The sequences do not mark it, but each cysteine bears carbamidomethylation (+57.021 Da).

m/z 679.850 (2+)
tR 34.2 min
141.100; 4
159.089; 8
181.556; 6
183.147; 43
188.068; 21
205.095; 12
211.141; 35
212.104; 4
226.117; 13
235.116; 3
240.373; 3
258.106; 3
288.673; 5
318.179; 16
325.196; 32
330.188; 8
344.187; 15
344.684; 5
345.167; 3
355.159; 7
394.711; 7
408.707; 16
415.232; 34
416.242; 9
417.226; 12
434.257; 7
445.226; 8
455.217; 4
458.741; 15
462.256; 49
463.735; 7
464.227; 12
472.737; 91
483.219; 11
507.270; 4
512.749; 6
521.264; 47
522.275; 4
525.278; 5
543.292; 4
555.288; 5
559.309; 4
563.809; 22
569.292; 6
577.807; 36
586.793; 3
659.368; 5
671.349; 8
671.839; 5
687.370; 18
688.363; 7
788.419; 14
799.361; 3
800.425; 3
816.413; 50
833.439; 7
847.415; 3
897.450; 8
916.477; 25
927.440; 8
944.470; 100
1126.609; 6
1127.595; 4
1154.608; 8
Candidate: PARHPQEQPLW (99%)
Modified residues: none; Calculated monoisotopic mass: 1357.6891 Da; Explained intensity: 73%; Cleavages seen: 8 of 10; From protein: Proline-rich protein 4 (PRR4, Q16378); Position in protein: 124-134; Precursor neutral mass: 1357.685 Da; Stretches of unproven order: P1-R3
Identified fragments:
y1	205.095
y2	318.179
y3	415.232
y4	543.292
y7	897.450
b3	325.196
b4	462.256
b5	559.309
b6	687.370
b6^2	344.187
b7	816.413
b7^2	408.707
b8	944.470
b8^2	472.737
b9^2	521.264
b10	1154.608
b10^2	577.807
y4-H2O	525.278
y9-H2O^2	586.793
b4-NH3	445.226
b8-NH3	927.440
b8-H2O^2	463.735
b8-NH3^2	464.227
b9-NH3^2	512.749
b10-NH3^2	569.292
a2	141.100
a6	659.368
a7	788.419
a8	916.477
a10	1126.609
p-NH3^2	671.349
PQ internal	226.117
QE internal	258.106
PQE internal	355.159
PQEQ internal	483.219
imm. W	159.089

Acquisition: The sample was prepared from Homo sapiens. No digest: the peptides were measured without adding a protease. Precursors were fragmented using HCD; instrument: Orbitrap Eclipse.